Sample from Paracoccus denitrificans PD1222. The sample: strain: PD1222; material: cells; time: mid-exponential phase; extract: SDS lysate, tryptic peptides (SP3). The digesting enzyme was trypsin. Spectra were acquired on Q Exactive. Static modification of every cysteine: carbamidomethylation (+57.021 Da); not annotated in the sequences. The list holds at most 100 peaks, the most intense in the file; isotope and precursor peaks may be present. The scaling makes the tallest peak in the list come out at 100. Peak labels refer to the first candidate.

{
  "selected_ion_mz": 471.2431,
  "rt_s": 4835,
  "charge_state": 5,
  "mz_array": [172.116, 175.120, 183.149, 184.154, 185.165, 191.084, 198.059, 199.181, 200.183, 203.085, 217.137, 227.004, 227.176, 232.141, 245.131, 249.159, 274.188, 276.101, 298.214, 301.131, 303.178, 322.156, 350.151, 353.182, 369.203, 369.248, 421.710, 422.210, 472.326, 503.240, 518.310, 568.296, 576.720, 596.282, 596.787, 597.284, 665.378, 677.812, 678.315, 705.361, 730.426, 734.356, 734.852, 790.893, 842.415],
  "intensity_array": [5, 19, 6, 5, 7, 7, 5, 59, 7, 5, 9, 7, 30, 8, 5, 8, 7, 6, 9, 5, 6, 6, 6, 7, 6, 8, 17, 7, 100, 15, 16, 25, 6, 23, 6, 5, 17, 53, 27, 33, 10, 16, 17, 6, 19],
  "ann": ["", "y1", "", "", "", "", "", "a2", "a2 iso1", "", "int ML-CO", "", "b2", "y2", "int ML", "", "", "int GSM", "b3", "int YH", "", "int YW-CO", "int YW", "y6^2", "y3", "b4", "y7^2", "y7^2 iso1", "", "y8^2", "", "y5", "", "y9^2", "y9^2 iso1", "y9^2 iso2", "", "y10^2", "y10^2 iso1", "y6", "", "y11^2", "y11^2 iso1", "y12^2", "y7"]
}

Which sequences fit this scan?
  LIAAQGSMLLYWYHHAQHGR (very strong)

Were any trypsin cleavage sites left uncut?
Missed sites: 0.

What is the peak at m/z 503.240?
Ion y8^2 is the peak at m/z 503.240: the last 8 residues (YHHAQHGR), charge 2+.

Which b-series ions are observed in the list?
b2, b3 and b4.

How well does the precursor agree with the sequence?
The calculated m/z comes out at 471.2422, for an error of +1.9 ppm.